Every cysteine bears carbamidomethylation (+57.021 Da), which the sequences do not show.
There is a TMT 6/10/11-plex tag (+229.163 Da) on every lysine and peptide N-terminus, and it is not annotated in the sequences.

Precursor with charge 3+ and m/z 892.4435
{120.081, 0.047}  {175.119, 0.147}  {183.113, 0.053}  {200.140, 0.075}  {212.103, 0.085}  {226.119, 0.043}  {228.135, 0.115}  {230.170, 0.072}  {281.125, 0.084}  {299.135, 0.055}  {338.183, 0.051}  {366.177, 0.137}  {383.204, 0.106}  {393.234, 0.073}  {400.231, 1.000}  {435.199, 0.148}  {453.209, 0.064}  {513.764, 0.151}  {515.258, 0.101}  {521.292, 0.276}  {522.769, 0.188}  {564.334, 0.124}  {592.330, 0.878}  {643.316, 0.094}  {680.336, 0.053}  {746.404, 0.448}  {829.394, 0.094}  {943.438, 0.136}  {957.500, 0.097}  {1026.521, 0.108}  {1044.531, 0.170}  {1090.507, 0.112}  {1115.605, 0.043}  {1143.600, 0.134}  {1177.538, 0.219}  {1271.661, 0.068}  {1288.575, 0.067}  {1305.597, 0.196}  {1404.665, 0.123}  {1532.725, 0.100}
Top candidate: YQAPGPNSVQVQSFNWQDPQR [99%]
Modifications: only the fixed ones
Molecular formula: C116[13C]4H176N33[15N]O36
Matched intensity: 90%
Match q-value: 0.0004
Protein: DUF1400 domain-containing protein (Synpcc7942_0391, Q31R96)
Position in protein: 198-218
Taxon: Synechococcus elongatus
Precursor neutral mass: 2674.309 Da
Fragment ions: imm F (120.08); y1 (175.12); internal VQ-CO (200.14); internal PN (212.10); internal PQ (226.12); internal VQ (228.14); intact tag (230.17); internal PNS-H2O (281.13); internal PNS (299.14); internal PGPN (366.18); y3-NH3 (383.20); b1 (393.23); y3 (400.23); internal PGPNS (453.21); y4 (515.26); b2 (521.29); a3 (564.33); b3 (592.33); y5 (643.32); b5 (746.40); y6 (829.39); y7 (943.44); b7 (957.50); b8-H2O (1026.52); b8 (1044.53); y8 (1090.51); a9 (1115.61); b9 (1143.60); y9 (1177.54); b10 (1271.66); y10-NH3 (1288.58); y10 (1305.60); y11 (1404.67); y12 (1532.73)

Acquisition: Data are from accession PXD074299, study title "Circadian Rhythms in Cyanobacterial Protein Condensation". Species: Synechococcus elongatus PCC 7942 = FACHB-805. Pellet and supernatant proteins chloroform-methanol extracted, trypsin digested, TMT labelled and fractionated; nano C18 Reprosil column, 180 min ACN gradient, Orbitrap Fusion Lumos DDA top20 HCD. Sample conditions: strain: PCC 7942; time: dawn; extract: soluble supernatant fraction. The proteins underwent trypsin digestion. Peptides were fragmented with HCD and the spectra were recorded on Orbitrap Fusion Lumos.